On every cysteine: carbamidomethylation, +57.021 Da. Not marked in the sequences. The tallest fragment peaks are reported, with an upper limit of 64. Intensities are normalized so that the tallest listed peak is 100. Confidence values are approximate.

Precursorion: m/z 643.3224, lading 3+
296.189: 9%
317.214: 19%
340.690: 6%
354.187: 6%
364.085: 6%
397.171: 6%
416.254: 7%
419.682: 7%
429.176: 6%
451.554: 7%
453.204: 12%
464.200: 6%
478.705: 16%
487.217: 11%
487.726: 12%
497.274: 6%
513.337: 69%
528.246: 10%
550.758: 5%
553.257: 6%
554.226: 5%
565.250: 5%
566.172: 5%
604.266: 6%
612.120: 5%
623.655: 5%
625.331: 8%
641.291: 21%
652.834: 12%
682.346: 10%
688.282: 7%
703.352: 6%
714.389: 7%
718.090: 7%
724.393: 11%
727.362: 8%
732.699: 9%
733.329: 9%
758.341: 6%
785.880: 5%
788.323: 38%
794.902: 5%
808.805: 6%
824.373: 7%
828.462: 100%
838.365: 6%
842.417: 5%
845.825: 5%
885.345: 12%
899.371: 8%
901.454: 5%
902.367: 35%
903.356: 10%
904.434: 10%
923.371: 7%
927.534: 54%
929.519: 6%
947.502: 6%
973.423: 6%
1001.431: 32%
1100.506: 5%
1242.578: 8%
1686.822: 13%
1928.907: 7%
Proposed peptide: DVTHSTM[+15.9949]NVVWEPVLGK
Confidence: 0.99
Close rivals: n/a
Modifications: oxidation on M7
Chemical formula: C85H134N22O27S
Explained intensity: 52%
Source protein: Collagen alpha-1(XII) chain (Col12a1, Q60847)
Protein's organism: Mus musculus
Identified fragments:
mz,ion
828.462,y7
513.337,y5
927.534,y8
788.323,b7
902.367,b8
1001.431,b9
641.291,b6
317.214,y3
453.204,b4
885.345,b8-NH3
838.365,b8-CH4SO
550.758,b10++
1100.506,b10

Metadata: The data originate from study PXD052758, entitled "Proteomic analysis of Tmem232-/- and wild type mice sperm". The sample derives from Mus musculus. Sperm lysed in 8 M urea with protease inhibitors, sonicated, BCA-quantified, trypsin-digested, TMT-labelled; UPLC coupled to timsTOF Pro; MaxQuant search against UniProt mouse. Sample details: material: sperm from caudal epididymis; time: 8 weeks old; multiplexed genotypes: Tmem232 knockout and wild type. Digestion protease: trypsin. The experiment used timsTOF Pro as its mass spectrometer. Peaks come from MaxQuant's processed lists, in which most multiply charged fragments are given as 1+.